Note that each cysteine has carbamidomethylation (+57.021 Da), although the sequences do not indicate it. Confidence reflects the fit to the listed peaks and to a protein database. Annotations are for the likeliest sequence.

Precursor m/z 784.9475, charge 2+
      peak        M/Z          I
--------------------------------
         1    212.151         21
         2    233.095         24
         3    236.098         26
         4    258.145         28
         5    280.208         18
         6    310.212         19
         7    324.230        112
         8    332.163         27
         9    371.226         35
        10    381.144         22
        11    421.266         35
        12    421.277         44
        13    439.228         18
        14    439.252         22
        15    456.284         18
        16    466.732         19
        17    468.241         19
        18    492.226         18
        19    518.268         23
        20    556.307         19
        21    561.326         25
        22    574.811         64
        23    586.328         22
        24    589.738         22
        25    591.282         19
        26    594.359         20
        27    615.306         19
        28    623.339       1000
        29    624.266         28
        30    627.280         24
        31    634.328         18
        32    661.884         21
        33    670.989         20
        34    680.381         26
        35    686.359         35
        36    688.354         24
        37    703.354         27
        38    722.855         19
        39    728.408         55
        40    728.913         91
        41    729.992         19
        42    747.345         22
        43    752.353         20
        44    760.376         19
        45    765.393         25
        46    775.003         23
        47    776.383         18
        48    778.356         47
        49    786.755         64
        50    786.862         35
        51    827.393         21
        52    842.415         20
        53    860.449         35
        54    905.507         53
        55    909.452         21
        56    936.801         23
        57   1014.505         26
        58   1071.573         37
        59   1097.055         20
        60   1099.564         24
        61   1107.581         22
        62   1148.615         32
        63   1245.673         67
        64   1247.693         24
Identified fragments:
561.326	y5
1148.615	y10
574.811	y10++
1245.673	y11 +P
623.339	y11++
728.408	y13++ +PL
324.230	b3 +LPL
421.277	b4 +P
258.145	y2-H2O
371.226	y3-H2O
728.913	y13++ isotope
Matches: {"LPLPPFTLETAIEK": "90%"}
Modified residues: none | Theoretical neutral mass: 1567.8861 Da | Mass error: -3.6 ppm | Matched intensity: 54% | Backbone bonds with an ion: 4 of 13 | Measured neutral mass: 1567.880 Da

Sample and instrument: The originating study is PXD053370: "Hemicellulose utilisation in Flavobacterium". This one is from Flavobacterium sp. F52. The proteins had been digested by trypsin. MS instrument: Orbitrap Fusion.